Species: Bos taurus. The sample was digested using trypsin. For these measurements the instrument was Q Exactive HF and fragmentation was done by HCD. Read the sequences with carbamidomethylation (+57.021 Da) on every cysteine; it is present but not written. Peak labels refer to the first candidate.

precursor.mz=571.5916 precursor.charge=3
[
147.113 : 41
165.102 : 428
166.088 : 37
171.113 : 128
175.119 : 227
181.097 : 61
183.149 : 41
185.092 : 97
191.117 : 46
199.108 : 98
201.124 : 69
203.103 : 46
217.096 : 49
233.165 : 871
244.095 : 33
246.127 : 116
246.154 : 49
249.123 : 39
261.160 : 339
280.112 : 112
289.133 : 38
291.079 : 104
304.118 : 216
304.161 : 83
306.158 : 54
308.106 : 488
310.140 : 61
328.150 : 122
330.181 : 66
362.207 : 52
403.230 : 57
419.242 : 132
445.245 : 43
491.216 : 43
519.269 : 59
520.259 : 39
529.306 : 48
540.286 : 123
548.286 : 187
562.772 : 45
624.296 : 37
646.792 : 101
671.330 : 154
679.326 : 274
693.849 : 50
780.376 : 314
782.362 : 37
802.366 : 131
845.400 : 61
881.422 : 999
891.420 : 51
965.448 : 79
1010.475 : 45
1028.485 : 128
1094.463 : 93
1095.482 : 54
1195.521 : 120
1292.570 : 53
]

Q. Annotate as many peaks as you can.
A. b2 at 308.106, y1 at 175.119, y5 at 671.330, y6 at 802.366, y4 at 540.286, PTE internal at 328.150, y9 at 1195.521, a2 at 280.112, y10^2 at 646.792, y8 at 1094.463, y2 at 304.161, y7 at 965.448, PTE-H2O internal at 310.140, y3 at 403.230, y10 at 1292.570, PTEY internal at 491.216

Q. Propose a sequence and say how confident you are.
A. FCIPTEYMMHVER
Posterior probability: 99%
Lower-ranked matches: none

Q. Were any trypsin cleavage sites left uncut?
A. No site was missed.

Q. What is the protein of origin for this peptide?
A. Thyrotropin subunit beta (TSHB, P01223), residues 21 to 33 (other genes whose proteins hold it: 1).

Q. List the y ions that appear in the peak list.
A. y1, y2, y3, y4, y5, y6, y7, y8, y9 and y10.

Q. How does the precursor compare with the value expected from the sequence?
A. The theoretical value, m/z 571.5913, yields a relative error of +0.5 ppm.